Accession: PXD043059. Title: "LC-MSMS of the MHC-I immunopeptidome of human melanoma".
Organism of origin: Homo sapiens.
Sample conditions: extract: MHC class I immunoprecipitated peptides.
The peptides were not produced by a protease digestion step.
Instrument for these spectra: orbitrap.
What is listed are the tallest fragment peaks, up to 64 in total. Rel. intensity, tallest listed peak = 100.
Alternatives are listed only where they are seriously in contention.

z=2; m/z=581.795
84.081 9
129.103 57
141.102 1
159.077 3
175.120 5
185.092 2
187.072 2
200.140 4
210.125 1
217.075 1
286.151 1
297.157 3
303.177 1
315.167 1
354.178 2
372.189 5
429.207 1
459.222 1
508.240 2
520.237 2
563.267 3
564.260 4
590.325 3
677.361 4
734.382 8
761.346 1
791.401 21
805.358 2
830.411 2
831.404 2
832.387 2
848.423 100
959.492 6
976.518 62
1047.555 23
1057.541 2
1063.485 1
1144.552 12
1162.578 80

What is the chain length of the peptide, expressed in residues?
The peptide has 12 residues.

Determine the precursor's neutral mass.
1161.575 Da, found by subtracting 1.00728 from the m/z and multiplying the difference by 2.

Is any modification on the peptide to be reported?
No, nothing to report.

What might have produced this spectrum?
DAKGGGSSTVQR 99%

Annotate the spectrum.
y1	175.120
y2	303.177
y5	590.325
y6	677.361
y7	734.382
y8	791.401
y9	848.423
y10	976.518
y11	1047.555
b2	187.072
b3	315.167
b4	372.189
b5	429.207
b9	761.346
y2-NH3	286.151
y9-H2O	830.411
y9-NH3	831.404
y10-NH3	959.492
b3-H2O	297.157
b4-H2O	354.178
a2	159.077
p	1162.578
internal AK	200.140
imm K-NH3	84.081

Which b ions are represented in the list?
b2, b3, b4, b5 and b9.

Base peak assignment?
m/z 848.423 corresponds to y9, i.e. the last 9 residues (GGGSSTVQR), charge 1+.